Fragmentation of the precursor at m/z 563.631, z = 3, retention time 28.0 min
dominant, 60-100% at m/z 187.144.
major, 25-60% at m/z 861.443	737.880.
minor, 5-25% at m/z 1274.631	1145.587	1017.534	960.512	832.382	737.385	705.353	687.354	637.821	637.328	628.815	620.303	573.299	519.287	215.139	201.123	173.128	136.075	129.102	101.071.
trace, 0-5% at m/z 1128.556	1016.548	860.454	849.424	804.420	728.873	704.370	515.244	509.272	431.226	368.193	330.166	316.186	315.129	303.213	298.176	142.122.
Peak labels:
- y2, 303.21
- y4, 519.29
- y6, 705.35
- y7, 804.42
- y8, 861.44
- y8(2+), 431.23
- y9, 960.51
- y10, 1017.53
- y10(2+), 509.27
- y11, 1145.59
- y11(2+), 573.30
- y12, 1274.63
- y12(2+), 637.82
- y13(2+), 687.35
- y14(2+), 737.88
- b2, 215.14
- b3, 316.19
- y1-H2O, 129.10
- y11-NH3, 1128.56
- y12-H2O(2+), 628.82
- y14-H2O(2+), 728.87
- b3-H2O, 298.18
- a2, 187.14
- internal TV-CO, 173.13
- internal TV, 201.12
- internal EQG, 315.13
- internal TVE, 330.17
- imm Q, 101.07
ID: TITVEQGVGVGETN[+0.9840]RK
Posterior probability: 98%
Elemental formula: C70H121N21O27; Matched intensity: 86%; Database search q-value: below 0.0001; Observed mass: 1687.871 Da

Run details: The biological source of the sample is Prevotella intermedia ATCC 25611 = DSM 20706. Sample conditions: strain: ATCC 25611. Peptides were generated by digestion with trypsin. MS instrument: Orbitrap Fusion Lumos.